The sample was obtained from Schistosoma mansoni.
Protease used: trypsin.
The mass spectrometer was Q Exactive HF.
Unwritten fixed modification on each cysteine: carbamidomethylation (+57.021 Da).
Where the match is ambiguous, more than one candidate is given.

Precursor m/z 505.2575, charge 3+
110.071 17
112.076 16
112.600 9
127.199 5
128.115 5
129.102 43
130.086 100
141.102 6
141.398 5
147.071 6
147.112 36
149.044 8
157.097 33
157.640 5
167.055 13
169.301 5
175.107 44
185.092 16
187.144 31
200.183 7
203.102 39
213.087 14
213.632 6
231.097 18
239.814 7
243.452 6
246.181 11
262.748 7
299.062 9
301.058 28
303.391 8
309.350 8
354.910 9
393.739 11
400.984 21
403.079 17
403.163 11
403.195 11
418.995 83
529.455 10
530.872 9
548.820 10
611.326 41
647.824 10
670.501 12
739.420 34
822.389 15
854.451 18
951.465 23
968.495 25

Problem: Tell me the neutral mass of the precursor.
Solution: 1512.751 Da [(m/z − 1.00728) × 3].

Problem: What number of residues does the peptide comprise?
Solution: Its length is 13 residues.

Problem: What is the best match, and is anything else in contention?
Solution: TTETLNDKNNHVK (prob. 99%)

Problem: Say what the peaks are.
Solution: 110.071: immonium H, 129.102: y1-H2O, 130.086: y1-NH3, 147.112: y1, 175.107: a2, 185.092: b2-H2O, 203.102: b2, 213.087: TE-H2O internal, 231.097: TE internal, 246.181: y2, 611.326: y5, 647.824: y11-NH3^2, 739.420: y6, 854.451: y7, 951.465: y8-NH3, 968.495: y8